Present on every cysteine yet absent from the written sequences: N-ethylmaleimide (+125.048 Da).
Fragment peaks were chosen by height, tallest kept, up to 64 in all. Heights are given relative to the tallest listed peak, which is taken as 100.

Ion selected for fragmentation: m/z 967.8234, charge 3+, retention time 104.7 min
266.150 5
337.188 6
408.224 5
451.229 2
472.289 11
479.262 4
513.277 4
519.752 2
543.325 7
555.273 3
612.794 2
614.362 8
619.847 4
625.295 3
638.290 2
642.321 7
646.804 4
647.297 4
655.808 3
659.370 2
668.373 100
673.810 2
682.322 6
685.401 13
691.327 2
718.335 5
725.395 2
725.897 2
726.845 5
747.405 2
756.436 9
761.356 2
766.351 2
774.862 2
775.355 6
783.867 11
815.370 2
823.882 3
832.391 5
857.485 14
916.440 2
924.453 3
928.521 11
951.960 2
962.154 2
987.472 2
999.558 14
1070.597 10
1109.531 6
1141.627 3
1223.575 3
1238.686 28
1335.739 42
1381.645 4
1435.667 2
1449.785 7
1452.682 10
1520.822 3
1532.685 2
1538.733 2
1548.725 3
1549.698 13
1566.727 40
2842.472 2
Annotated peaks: nothing assigned
Putative peptide: none found
Observed mass: 2900.448 Da

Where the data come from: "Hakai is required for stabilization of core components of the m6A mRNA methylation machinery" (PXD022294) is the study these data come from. Species sampled: Drosophila melanogaster. The sample: strain: S2R+; material: cells; genotype: control knockdown (lacZ dsRNA). Digest: trypsin. The mass spectrometer used was Q Exactive Plus, with HCD as the fragmentation method.